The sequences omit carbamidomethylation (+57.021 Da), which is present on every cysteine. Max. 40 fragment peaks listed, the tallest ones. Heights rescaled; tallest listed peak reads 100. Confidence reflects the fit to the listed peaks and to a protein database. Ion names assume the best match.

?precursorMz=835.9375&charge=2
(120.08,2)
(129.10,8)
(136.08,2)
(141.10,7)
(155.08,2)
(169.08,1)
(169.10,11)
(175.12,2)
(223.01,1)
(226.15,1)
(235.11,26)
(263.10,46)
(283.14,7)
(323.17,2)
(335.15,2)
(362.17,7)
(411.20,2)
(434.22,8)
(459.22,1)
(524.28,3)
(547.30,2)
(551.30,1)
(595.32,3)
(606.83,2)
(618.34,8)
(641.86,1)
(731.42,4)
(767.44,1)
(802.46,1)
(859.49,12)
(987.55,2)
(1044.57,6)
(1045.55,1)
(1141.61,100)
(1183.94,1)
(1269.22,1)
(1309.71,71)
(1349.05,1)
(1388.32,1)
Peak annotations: 175.12: y1, 335.15: y2, 434.22: y3, 547.30: y4, 618.34: y5, 731.42: y6, 802.46: y7, 859.49: y8, 987.55: y9, 1044.57: y10, 1141.61: y11, 606.83: y12(2+), 1309.71: y13, 263.10: b2, 362.17: b3, 459.22: b4, 235.11: a2, 141.10: int. PA-CO, 155.08: int. PG, 169.10: int. PA, 283.14: int. PGQ, 323.17: int. PAPG, 411.20: int. PGQGA, 524.28: int. PGQGAI, 120.08: immonium F
Assignment: DFVPAPGQGAIAIVCR, 99%
Molecular formula: C74H119N21O21S
Mass error: -0.3 ppm
Cleavages seen: 14 of 15
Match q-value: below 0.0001
Neutral mass: 1669.860 Da
Order taken from the database: D1-F2

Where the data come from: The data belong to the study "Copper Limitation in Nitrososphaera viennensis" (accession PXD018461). Sample from Nitrososphaera viennensis EN76. The enzyme used for digestion was trypsin. MS instrument: Q Exactive Plus. Processing: isotope clusters collapsed and converted to charge 1; other peaks left as measured.